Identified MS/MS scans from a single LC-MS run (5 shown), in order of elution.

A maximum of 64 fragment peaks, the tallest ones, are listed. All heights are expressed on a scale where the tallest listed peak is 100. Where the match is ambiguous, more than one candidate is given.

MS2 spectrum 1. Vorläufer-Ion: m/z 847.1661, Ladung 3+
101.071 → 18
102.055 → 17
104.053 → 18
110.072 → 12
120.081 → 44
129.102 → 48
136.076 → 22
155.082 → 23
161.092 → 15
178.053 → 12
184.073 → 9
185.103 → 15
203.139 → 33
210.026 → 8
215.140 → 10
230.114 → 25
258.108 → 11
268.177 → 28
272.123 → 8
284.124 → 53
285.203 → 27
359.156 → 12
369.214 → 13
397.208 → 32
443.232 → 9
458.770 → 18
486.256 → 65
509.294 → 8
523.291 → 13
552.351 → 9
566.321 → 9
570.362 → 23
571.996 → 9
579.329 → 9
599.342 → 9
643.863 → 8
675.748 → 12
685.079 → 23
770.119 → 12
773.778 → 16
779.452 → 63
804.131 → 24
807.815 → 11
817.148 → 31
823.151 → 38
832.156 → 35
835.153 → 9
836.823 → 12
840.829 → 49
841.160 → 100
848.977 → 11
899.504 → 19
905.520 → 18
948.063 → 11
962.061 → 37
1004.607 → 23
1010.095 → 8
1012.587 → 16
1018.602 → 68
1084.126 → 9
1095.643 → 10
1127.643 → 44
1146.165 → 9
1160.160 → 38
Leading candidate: KRSTISSREIQTAVRLLLPGELA with an M+1 precursor - 90%
Elemental formula: C110H196N34O34; Neutral mass: 2538.476 Da (M+1 peak)
Fragment assignments:
101.071 → 18 = immonium Q
102.055 → 17 = immonium E
104.053 → 18 = ?
110.072 → 12 = ?
120.081 → 44 = ?
129.102 → 48 = ?
136.076 → 22 = ?
155.082 → 23 = internal PG
161.092 → 15 = ?
178.053 → 12 = ?
184.073 → 9 = ?
185.103 → 15 = ?
203.139 → 33 = y2
210.026 → 8 = ?
215.140 → 10 = internal TI
230.114 → 25 = internal QT
258.108 → 11 = ?
268.177 → 28 = b2-NH3
272.123 → 8 = ?
284.124 → 53 = internal PGE
285.203 → 27 = b2
359.156 → 12 = ?
369.214 → 13 = ?
397.208 → 32 = internal LPGE
443.232 → 9 = ?
458.770 → 18 = b8^2+
486.256 → 65 = y5
509.294 → 8 = ?
523.291 → 13 = b9^2+
552.351 → 9 = ?
566.321 → 9 = ?
570.362 → 23 = ?
571.996 → 9 = ?
579.329 → 9 = ?
599.342 → 9 = y6
643.863 → 8 = b11^2+
675.748 → 12 = ?
685.079 → 23 = ?
770.119 → 12 = ?
773.778 → 16 = ?
779.452 → 63 = ?
804.131 → 24 = y22^3+
807.815 → 11 = ?
817.148 → 31 = ?
823.151 → 38 = ?
832.156 → 35 = ?
835.153 → 9 = ?
836.823 → 12 = ?
840.829 → 49 = precursor-H2O^3+
841.160 → 100 = precursor-NH3^3+
848.977 → 11 = b15-NH3^2+
899.504 → 19 = b8-NH3
905.520 → 18 = b16-NH3^2+
948.063 → 11 = ?
962.061 → 37 = b17-NH3^2+
1004.607 → 23 = ?
1010.095 → 8 = ?
1012.587 → 16 = ?
1018.602 → 68 = b18-NH3^2+
1084.126 → 9 = y20^2+
1095.643 → 10 = b20-NH3^2+
1127.643 → 44 = y21^2+
1146.165 → 9 = ?
1160.160 → 38 = b21-NH3^2+

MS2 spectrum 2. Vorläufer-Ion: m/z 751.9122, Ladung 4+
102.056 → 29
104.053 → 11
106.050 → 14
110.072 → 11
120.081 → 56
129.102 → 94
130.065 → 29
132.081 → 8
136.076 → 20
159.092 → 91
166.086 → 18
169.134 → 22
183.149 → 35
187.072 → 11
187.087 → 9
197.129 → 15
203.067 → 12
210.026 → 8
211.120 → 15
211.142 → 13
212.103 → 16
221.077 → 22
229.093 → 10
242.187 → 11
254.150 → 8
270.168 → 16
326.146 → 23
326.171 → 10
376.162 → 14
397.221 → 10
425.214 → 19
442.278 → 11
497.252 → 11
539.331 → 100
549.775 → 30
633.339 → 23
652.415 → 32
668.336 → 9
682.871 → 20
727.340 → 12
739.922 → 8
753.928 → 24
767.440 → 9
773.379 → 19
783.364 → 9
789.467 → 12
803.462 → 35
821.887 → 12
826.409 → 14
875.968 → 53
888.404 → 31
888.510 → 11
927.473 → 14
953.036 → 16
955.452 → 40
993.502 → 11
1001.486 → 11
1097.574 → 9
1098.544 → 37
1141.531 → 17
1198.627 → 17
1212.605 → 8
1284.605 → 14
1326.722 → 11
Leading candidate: KIPVGPETLGRIMNVIGEPIDERGPIDS with an M+2 precursor - 90%
Elemental formula: C131H220N36O42S; Neutral mass: 3003.620 Da (M+2 peak)
Fragment assignments:
102.056 → 29 = immonium E
104.053 → 11 = immonium M
106.050 → 14 = y1
110.072 → 11 = ?
120.081 → 56 = ?
129.102 → 94 = ?
130.065 → 29 = ?
132.081 → 8 = ?
136.076 → 20 = ?
159.092 → 91 = ?
166.086 → 18 = ?
169.134 → 22 = ?
183.149 → 35 = ?
187.072 → 11 = ?
187.087 → 9 = ?
197.129 → 15 = ?
203.067 → 12 = y2-H2O
210.026 → 8 = ?
211.120 → 15 = ?
211.142 → 13 = b4-NH3^2+
212.103 → 16 = ?
221.077 → 22 = y2
229.093 → 10 = ?
242.187 → 11 = b2
254.150 → 8 = internal PVG
270.168 → 16 = ?
326.146 → 23 = ?
326.171 → 10 = internal PID
376.162 → 14 = ?
397.221 → 10 = ?
425.214 → 19 = ?
442.278 → 11 = ?
497.252 → 11 = ?
539.331 → 100 = ?
549.775 → 30 = y10^2+
633.339 → 23 = ?
652.415 → 32 = ?
668.336 → 9 = internal PIDERG
682.871 → 20 = ?
727.340 → 12 = ?
739.922 → 8 = ?
753.928 → 24 = b14^2+
767.440 → 9 = ?
773.379 → 19 = y7
783.364 → 9 = ?
789.467 → 12 = ?
803.462 → 35 = b15^2+
821.887 → 12 = ?
826.409 → 14 = ?
875.968 → 53 = ?
888.404 → 31 = y8
888.510 → 11 = b17^2+
927.473 → 14 = ?
953.036 → 16 = b18^2+
955.452 → 40 = ?
993.502 → 11 = ?
1001.486 → 11 = y9
1097.574 → 9 = ?
1098.544 → 37 = y10
1141.531 → 17 = ?
1198.627 → 17 = ?
1212.605 → 8 = ?
1284.605 → 14 = y12
1326.722 → 11 = b25-NH3^2+

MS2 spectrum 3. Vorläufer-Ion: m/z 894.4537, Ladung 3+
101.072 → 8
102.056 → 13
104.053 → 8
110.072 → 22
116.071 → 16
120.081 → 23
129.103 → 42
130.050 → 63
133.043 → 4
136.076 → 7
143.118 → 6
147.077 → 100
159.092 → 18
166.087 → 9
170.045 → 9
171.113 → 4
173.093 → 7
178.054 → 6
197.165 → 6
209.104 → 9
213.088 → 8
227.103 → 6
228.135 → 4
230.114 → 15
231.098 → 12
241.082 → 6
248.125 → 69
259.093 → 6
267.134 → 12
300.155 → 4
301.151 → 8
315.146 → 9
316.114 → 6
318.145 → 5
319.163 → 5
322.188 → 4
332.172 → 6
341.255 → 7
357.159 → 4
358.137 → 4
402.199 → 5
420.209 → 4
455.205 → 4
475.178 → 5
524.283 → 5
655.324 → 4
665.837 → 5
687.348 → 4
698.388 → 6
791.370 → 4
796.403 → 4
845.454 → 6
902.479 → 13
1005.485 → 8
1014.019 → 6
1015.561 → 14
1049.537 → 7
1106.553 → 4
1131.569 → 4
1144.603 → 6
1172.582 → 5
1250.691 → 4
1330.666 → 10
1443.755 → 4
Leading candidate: KVINNEFGIEEGLMTTIHAYTATQ with an M+1 precursor - 99%
Elemental formula: C118H186N30O39S; Neutral mass: 2680.339 Da (M+1 peak)
Fragment assignments:
101.072 → 8 = immonium Q
102.056 → 13 = immonium E
104.053 → 8 = immonium M
110.072 → 22 = immonium H
116.071 → 16 = ?
120.081 → 23 = immonium F
129.103 → 42 = ?
130.050 → 63 = y1-NH3
133.043 → 4 = ?
136.076 → 7 = immonium Y
143.118 → 6 = internal GI-CO
147.077 → 100 = y1
159.092 → 18 = ?
166.087 → 9 = ?
170.045 → 9 = ?
171.113 → 4 = internal GI
173.093 → 7 = internal TA
178.054 → 6 = ?
197.165 → 6 = ?
209.104 → 9 = internal HA
213.088 → 8 = ?
227.103 → 6 = ?
228.135 → 4 = internal IN
230.114 → 15 = y2-H2O
231.098 → 12 = y2-NH3
241.082 → 6 = internal EE-H2O
248.125 → 69 = y2
259.093 → 6 = internal EE
267.134 → 12 = ?
300.155 → 4 = internal GIE
301.151 → 8 = y3-H2O
315.146 → 9 = ?
316.114 → 6 = internal EEG
318.145 → 5 = ?
319.163 → 5 = y3
322.188 → 4 = internal IHA
332.172 → 6 = ?
341.255 → 7 = b3
357.159 → 4 = ?
358.137 → 4 = internal NNE
402.199 → 5 = y4-H2O
420.209 → 4 = y4
455.205 → 4 = ?
475.178 → 5 = ?
524.283 → 5 = ?
655.324 → 4 = ?
665.837 → 5 = b12^2+
687.348 → 4 = ?
698.388 → 6 = b6
791.370 → 4 = y7
796.403 → 4 = ?
845.454 → 6 = b7
902.479 → 13 = b8
1005.485 → 8 = ?
1014.019 → 6 = b18^2+
1015.561 → 14 = b9
1049.537 → 7 = b19^2+
1106.553 → 4 = y10
1131.569 → 4 = ?
1144.603 → 6 = b10
1172.582 → 5 = b21-H2O^2+
1250.691 → 4 = ?
1330.666 → 10 = b12
1443.755 → 4 = b13

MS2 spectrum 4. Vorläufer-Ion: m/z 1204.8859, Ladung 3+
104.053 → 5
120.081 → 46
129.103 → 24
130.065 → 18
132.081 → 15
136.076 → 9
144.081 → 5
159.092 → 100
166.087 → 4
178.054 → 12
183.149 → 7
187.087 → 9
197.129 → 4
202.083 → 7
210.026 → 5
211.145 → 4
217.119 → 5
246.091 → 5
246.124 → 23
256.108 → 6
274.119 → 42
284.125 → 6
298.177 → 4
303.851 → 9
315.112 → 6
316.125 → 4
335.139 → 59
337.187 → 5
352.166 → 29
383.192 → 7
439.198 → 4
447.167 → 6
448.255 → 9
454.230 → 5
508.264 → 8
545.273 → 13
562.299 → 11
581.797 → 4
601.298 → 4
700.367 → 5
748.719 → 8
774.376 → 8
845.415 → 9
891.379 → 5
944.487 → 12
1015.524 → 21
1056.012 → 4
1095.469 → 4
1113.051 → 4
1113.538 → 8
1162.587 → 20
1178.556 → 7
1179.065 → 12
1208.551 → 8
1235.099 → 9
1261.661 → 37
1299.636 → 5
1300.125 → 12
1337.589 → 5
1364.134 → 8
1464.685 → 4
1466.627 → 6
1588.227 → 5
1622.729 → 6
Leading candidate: KVGYNPDAVAFVPISGWHGDNMIEESNNMSWF with an M+1 precursor - 90%; alternatively KVGYNPDAVAFVPISGWHGDNMIEESNN[Deamidated]MSWF - 5%
Elemental formula: C163H231N41O49S2; Neutral mass: 3611.636 Da (M+1 peak)
Fragment assignments, taking the likeliest candidate:
104.053 → 5 = immonium M
120.081 → 46 = immonium F
129.103 → 24 = ?
130.065 → 18 = ?
132.081 → 15 = ?
136.076 → 9 = immonium Y
144.081 → 5 = ?
159.092 → 100 = immonium W
166.087 → 4 = y1
178.054 → 12 = ?
183.149 → 7 = ?
187.087 → 9 = ?
197.129 → 4 = internal VP
202.083 → 7 = internal SN
210.026 → 5 = ?
211.145 → 4 = b2-NH3
217.119 → 5 = ?
246.091 → 5 = internal NM
246.124 → 23 = internal SW-CO
256.108 → 6 = internal SW-H2O
274.119 → 42 = internal SW
284.125 → 6 = internal PDA
298.177 → 4 = internal PIS
303.851 → 9 = ?
315.112 → 6 = ?
316.125 → 4 = internal SNN
335.139 → 59 = ?
337.187 → 5 = ?
352.166 → 29 = y2
383.192 → 7 = internal PDAV
439.198 → 4 = y3
447.167 → 6 = internal SNNM
448.255 → 9 = b4
454.230 → 5 = internal PDAVA
508.264 → 8 = b10^2+
545.273 → 13 = b5-NH3
562.299 → 11 = b5
581.797 → 4 = b11^2+
601.298 → 4 = internal PDAVAF
700.367 → 5 = ?
748.719 → 8 = ?
774.376 → 8 = b7
845.415 → 9 = b8
891.379 → 5 = ?
944.487 → 12 = b9
1015.524 → 21 = b10
1056.012 → 4 = b20^2+
1095.469 → 4 = ?
1113.051 → 4 = b21^2+
1113.538 → 8 = ?
1162.587 → 20 = b11
1178.556 → 7 = b22^2+
1179.065 → 12 = b22^2+ iso1
1208.551 → 8 = ?
1235.099 → 9 = b23^2+
1261.661 → 37 = b12
1299.636 → 5 = b24^2+
1300.125 → 12 = ?
1337.589 → 5 = ?
1364.134 → 8 = b25^2+
1464.685 → 4 = b27^2+
1466.627 → 6 = ?
1588.227 → 5 = ?
1622.729 → 6 = ?

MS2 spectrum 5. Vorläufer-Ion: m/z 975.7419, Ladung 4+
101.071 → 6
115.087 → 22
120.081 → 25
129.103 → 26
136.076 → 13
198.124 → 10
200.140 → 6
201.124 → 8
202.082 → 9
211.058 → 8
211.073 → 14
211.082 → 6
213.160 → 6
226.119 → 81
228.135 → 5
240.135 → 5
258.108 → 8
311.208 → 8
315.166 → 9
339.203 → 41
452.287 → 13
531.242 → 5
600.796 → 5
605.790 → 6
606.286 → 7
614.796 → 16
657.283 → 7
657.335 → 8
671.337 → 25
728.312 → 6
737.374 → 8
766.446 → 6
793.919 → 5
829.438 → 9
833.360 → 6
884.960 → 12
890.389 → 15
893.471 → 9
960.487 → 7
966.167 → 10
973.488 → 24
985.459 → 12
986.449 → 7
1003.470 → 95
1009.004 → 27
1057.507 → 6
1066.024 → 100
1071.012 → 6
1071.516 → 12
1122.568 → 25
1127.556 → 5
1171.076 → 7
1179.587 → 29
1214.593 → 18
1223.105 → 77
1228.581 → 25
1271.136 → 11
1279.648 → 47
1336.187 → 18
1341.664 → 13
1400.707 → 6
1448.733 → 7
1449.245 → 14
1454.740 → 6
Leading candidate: KEGTDSSQGLPQIISNINAC[Carbamidomethyl]QAIAEAVRTTLGPRGMD with an M+1 precursor - 99%
Elemental formula: C161H272N50O58S2; Protein: Uncharacterized protein (BOX15_Mlig028919g1, A0A267EVE8); Neutral mass: 3898.938 Da (M+1 peak)
Fragment assignments:
101.071 → 6 = immonium Q
115.087 → 22 = ?
120.081 → 25 = ?
129.103 → 26 = ?
136.076 → 13 = ?
198.124 → 10 = internal PQ-CO
200.140 → 6 = internal NI-CO
201.124 → 8 = internal IS
202.082 → 9 = internal SN
211.058 → 8 = ?
211.073 → 14 = ?
211.082 → 6 = ?
213.160 → 6 = ?
226.119 → 81 = internal PQ
228.135 → 5 = internal NI
240.135 → 5 = b2-H2O
258.108 → 8 = ?
311.208 → 8 = ?
315.166 → 9 = b3
339.203 → 41 = internal LPQ
452.287 → 13 = internal LPQI
531.242 → 5 = b5
600.796 → 5 = ?
605.790 → 6 = b12-H2O^2+
606.286 → 7 = b12-NH3^2+
614.796 → 16 = b12^2+
657.283 → 7 = ?
657.335 → 8 = ?
671.337 → 25 = b13^2+
728.312 → 6 = ?
737.374 → 8 = y14^2+
766.446 → 6 = ?
793.919 → 5 = y15^2+
829.438 → 9 = y16^2+
833.360 → 6 = b8
884.960 → 12 = b17^2+
890.389 → 15 = b9
893.471 → 9 = y17^2+
960.487 → 7 = ?
966.167 → 10 = y27^3+
973.488 → 24 = y18^2+
985.459 → 12 = b10-H2O
986.449 → 7 = b10-NH3
1003.470 → 95 = b10
1009.004 → 27 = y19^2+
1057.507 → 6 = b20^2+
1066.024 → 100 = y20^2+
1071.012 → 6 = ?
1071.516 → 12 = ?
1122.568 → 25 = y21^2+
1127.556 → 5 = ?
1171.076 → 7 = y22-NH3^2+
1179.587 → 29 = y22^2+
1214.593 → 18 = y35^3+
1223.105 → 77 = y23^2+
1228.581 → 25 = b12
1271.136 → 11 = y24-NH3^2+
1279.648 → 47 = y24^2+
1336.187 → 18 = y25^2+
1341.664 → 13 = b13
1400.707 → 6 = ?
1448.733 → 7 = y27^2+
1449.245 → 14 = y27^2+ iso1
1454.740 → 6 = b14

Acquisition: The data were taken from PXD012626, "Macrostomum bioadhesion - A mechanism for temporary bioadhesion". The material is from Macrostomum lignano. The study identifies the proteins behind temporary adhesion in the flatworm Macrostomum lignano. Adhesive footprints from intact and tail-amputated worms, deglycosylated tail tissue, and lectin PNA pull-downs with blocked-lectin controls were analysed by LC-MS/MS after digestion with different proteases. Proteins were subjected to digestion with Lys-N. Mass spectrometer Q Exactive, fragmentation HCD.